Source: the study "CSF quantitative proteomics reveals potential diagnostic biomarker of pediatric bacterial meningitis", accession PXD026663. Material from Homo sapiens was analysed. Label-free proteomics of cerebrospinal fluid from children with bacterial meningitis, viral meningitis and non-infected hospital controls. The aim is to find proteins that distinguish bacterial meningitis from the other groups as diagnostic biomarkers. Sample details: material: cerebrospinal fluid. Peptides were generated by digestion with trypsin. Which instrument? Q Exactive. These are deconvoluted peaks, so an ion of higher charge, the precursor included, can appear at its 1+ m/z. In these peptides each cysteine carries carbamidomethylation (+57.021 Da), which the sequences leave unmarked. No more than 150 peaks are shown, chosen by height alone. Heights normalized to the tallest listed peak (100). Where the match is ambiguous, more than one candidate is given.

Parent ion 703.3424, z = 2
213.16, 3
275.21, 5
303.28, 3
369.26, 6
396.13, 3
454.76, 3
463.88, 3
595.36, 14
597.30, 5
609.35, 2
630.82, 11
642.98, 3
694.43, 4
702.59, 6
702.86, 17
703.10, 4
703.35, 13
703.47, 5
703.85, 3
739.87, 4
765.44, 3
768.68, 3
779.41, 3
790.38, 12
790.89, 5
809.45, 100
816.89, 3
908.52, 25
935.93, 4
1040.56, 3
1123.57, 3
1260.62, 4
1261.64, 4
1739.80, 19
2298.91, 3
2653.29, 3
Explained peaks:
m/z 213.16: b2
m/z 369.26: b3
m/z 454.76: b8 2+
m/z 595.36: b5
m/z 694.43: b6
m/z 809.45: b7
m/z 908.52: b8
Top candidate: LVRPEVDVM(+15.99)CTA
Probability: 0.99
Lower-ranked matches: none close
Modifications: oxidation on M9
Intensity explained: 49%
Bond coverage: 6 of 11
Protein: Albumin (ALB, P02768)
Measured neutral mass: 1404.670 Da
Termini: one end was not made by the enzyme